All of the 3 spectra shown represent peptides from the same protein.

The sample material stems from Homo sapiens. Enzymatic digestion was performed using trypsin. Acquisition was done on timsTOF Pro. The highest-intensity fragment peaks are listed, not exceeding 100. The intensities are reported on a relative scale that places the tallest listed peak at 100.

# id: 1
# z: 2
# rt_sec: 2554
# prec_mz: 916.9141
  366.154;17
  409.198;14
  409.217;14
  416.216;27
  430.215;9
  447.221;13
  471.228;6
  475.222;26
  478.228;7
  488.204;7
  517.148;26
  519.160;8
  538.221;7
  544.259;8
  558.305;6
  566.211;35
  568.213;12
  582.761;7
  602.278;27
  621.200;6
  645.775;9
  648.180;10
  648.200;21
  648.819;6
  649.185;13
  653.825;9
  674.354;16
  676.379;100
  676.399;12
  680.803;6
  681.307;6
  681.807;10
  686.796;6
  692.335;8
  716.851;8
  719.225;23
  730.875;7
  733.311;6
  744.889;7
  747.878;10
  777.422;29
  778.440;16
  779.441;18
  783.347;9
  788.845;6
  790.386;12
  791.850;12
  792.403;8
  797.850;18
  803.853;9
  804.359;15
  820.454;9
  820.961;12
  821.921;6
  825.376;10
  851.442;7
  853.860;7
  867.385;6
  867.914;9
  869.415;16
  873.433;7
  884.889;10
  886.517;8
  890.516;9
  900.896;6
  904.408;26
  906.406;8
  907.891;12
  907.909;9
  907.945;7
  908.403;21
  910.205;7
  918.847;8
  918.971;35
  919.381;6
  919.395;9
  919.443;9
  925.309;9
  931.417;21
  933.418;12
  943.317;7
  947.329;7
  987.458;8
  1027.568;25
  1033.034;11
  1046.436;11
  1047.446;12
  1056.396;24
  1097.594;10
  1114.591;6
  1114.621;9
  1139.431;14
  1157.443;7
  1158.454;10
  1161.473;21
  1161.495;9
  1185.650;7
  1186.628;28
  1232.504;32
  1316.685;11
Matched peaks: y3 +YAR (409.217), y6 +PAV (676.379), y7 +T (777.422), y8 +L (890.516), y9 +H (1027.568), y10 +S (1114.591), y11 +A (1185.650), y12 +M (1316.685), b3 +HNN (366.154), b4 +C[Trioxidation] (517.148), b5 +M (648.180), b6 +A (719.225), b8 +SH (943.317), b9 +L (1056.396), b10 +T (1157.443), y10-NH3 (1097.594), b8-H2O (925.309), b10-H2O (1139.431), precursor-H2O²⁺ (907.909), precursor-NH3²⁺ (908.403), b10 isotope (1158.454)
Top hit: HNNC[Trioxidation]MASHLTPAVYAR
Match confidence: fairly high
Also possible: none in contention

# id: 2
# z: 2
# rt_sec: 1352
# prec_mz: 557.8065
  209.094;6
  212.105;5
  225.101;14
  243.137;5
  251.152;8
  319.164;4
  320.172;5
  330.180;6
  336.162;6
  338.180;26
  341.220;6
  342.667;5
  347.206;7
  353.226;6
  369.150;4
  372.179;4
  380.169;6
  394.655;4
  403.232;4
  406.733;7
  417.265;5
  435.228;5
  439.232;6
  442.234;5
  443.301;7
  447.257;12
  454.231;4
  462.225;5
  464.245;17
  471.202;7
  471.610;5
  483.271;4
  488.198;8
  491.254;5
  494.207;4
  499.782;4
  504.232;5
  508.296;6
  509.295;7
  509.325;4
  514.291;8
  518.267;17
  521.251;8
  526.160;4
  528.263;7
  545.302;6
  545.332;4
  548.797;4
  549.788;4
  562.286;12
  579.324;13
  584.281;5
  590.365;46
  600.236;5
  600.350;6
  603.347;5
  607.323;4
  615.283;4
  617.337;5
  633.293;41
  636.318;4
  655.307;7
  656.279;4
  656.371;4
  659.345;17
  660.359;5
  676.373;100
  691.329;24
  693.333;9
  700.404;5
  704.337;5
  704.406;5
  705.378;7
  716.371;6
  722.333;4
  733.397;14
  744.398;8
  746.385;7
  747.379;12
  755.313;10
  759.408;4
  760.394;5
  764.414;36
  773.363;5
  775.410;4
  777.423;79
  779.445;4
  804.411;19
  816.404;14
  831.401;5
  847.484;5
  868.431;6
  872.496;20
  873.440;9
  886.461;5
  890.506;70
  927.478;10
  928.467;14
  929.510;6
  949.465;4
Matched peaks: y4 (508.296), y5 +A (579.324), y6 +P (676.373), y7 +T (777.423), y8 +L (890.506), y9²⁺ +H (514.291), b2 +SH (225.101), b3 +L (338.180), b4 +T (439.232), b6 +PA (607.323), b8²⁺ +VY (435.228), y4-NH3 (491.254), y6-NH3 (659.345), y6-NH3²⁺ (330.180), y7-H2O (759.408), y7-NH3 (760.394), y8-H2O (872.496), b3-H2O (320.172), b5-H2O (518.267), precursor-H2O²⁺ (548.797)
Top hit: SHLTPAVYAR
Match confidence: high
Also possible: none in contention

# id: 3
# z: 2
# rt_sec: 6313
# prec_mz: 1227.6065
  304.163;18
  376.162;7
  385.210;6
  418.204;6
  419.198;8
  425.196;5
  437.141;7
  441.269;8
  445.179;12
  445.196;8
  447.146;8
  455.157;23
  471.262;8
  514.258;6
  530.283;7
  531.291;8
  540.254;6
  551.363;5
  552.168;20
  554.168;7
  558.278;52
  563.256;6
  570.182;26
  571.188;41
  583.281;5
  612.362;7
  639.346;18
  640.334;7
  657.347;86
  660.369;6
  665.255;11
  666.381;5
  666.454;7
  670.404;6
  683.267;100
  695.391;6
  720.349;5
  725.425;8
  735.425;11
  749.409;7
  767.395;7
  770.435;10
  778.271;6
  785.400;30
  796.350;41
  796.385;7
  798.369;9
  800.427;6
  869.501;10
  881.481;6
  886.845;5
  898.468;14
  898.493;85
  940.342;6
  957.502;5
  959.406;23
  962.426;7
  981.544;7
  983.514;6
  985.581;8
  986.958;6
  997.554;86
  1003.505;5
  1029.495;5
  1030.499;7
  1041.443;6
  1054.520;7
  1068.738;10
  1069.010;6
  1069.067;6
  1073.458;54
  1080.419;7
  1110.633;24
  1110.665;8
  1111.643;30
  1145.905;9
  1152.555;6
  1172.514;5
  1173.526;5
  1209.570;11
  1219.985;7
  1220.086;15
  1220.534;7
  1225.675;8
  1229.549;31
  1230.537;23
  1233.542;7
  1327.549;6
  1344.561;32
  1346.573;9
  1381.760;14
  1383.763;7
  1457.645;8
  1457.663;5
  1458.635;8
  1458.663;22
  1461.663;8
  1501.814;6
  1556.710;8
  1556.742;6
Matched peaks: y2 +ER (304.163), y3 +C[Trioxidation] (455.157), y4 +D (570.182), y5 +I (683.267), y6 +L (796.350), y7 +Y (959.406), y8 +N (1073.458), y9 +V (1172.514), y10 +G (1229.549), y11 +D (1344.561), y12 +I (1457.663), y13 +V (1556.710), b4 (445.196), b5 +L (558.278), b6 +V (657.347), b7 +Q (785.400), b8 +L (898.493), b9 +V (997.554), b10 +I (1110.633), b11 +D (1225.675), b13 +GV (1381.760), y3-H2O (437.141), y4-H2O (552.168), y5-H2O (665.255), y11-NH3 (1327.549), b6-H2O (639.346), b7-H2O (767.395), a5 (530.283), int. VIDG (385.210), int. VELV (441.269), b10 isotope (1111.643), y9 isotope (1173.526)
Top hit: SEVELVQLVIDGVNYLIDC[Trioxidation]ER
Match confidence: fairly high
Also possible: none in contention

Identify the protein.
Creatine kinase U-type, mitochondrial (CKMT1A, P12532).

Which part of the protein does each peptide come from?
HNNCMASHLTPAVYAR (59-74), SHLTPAVYAR (65-74), SEVELVQLVIDGVNYLIDCER (378-398).

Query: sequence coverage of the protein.
Covered: 37 of 417 residues = 9%.